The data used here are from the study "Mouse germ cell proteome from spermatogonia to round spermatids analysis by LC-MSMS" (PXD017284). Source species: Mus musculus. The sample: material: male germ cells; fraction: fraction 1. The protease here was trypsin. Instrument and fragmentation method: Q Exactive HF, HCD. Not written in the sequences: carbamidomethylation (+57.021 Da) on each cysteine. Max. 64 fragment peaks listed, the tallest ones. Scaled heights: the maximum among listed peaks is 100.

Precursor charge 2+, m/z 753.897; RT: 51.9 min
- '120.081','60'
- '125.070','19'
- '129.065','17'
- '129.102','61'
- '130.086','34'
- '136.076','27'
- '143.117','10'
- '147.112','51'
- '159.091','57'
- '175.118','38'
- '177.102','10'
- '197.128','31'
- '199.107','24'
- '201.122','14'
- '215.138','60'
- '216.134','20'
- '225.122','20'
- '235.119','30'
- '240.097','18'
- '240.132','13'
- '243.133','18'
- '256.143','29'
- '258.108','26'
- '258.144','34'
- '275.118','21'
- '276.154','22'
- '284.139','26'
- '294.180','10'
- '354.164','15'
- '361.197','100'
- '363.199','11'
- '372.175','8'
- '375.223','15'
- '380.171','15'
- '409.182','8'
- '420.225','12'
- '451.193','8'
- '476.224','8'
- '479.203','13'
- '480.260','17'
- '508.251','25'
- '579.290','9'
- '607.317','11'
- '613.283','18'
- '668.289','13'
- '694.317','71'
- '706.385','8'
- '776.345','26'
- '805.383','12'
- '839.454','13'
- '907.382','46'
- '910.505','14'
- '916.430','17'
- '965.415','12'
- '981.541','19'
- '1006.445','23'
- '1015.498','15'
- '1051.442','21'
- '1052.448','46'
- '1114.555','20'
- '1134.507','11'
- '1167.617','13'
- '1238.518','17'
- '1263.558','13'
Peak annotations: {"y1+ +K": 147.112, "y2+ +E": 276.154, "y3+ +V": 375.223, "y7+": 839.454, "y8+ +A": 910.505, "y9+ +A": 981.541, "y10+ +W": 1167.617, "y1-H2O+": 129.102, "y1-NH3+": 130.086, "y2-H2O+": 258.144, "b4-H2O+": 508.251, "b5-H2O+": 579.290, "b8-H2O+": 916.430, "b9-H2O+": 1015.498, "b10-H2O+": 1114.555, "b11-H2O++": 607.317, "a2+": 199.107, "int. AAHE": 409.182, "W immonium": 159.091}
Top candidate: EPLWAAHEVVVEK (80%) or ELPWAAHEVVVEK (20%)